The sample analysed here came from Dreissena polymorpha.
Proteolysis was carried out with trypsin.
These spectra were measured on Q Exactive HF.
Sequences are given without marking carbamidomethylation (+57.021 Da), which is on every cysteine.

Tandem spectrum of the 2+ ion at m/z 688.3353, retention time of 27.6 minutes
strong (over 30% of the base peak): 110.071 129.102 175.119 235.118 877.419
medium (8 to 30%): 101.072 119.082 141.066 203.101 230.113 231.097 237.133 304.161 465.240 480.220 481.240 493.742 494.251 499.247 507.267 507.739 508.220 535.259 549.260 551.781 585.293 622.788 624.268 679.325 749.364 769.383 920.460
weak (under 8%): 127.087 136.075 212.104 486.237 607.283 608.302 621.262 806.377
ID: ADSPHVAQAHTEL (confidence 0.98)
Mods: none
Chemical formula: C58H90N18O21
Precursor error: +2.4 ppm
Matched intensity: 58%
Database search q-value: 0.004
Order taken from the database: A1-S3, P4-H5, A7-Q8, T11-E12
Labelled peaks: y4 at 499.247, y7 +AQA at 769.383, y10++ +PHV at 551.781, b5 at 508.220, b6 +V at 607.283, b8 +AQ at 806.377, b9 +A at 877.419, b10++ +H at 507.739, b12++ +TE at 622.788, y4-H2O at 481.240, y9-H2O++ at 494.251, b11-H2O++ at 549.260, a5 at 480.220, parent-H2O++ at 679.325, int TE-CO at 203.101, int TE at 231.097, int PH at 235.118, int HV at 237.133, Imm-Q at 101.072, Imm-H at 110.071